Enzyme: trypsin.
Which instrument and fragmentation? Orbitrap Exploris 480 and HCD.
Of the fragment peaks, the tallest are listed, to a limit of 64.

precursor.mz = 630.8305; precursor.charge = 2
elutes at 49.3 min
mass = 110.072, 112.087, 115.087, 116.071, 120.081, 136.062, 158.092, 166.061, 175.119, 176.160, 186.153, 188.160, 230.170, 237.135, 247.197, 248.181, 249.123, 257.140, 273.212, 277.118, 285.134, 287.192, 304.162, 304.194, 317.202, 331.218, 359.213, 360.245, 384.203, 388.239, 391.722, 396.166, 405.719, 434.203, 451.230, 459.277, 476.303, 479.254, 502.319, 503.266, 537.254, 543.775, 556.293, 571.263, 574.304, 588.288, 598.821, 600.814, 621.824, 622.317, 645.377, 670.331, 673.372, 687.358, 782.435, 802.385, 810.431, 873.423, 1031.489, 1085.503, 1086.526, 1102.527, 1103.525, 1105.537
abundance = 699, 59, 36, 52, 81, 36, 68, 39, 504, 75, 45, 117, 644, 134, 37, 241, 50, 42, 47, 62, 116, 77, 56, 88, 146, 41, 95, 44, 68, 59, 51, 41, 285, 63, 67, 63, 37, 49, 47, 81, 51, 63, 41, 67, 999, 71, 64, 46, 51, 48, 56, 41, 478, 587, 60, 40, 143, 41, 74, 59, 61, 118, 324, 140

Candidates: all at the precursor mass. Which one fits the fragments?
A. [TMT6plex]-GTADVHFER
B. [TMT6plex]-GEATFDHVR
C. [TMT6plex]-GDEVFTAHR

Candidate A, [TMT6plex]-GTADVHFER. b and y ions matched: 16 for A, 4 for B and 4 for C.

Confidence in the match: 99%
Peak annotations:
110.07 → imm. H
112.09 → imm. R-NH3
120.08 → imm. F
158.09 → y1-NH3
175.12 → y1
230.17 → tag ion
237.14 → int. VH
249.12 → int. FE-CO
257.14 → int. HF-CO
277.12 → int. FE
285.13 → int. HF
287.19 → b1
304.16 → y2
360.25 → a2
384.20 → int. VHF
388.24 → b2
405.72 → b6++
434.20 → y3-NH3
451.23 → y3
459.28 → b3
479.25 → b7++
543.78 → b8++
556.29 → b4-H2O
571.26 → y4-NH3
574.30 → b4
588.29 → y4
621.82 → precursor-H2O++
622.32 → precursor-NH3++
645.38 → a5
670.33 → y5-NH3
673.37 → b5
687.36 → y5
782.44 → a6
802.39 → y6
810.43 → b6
873.42 → y7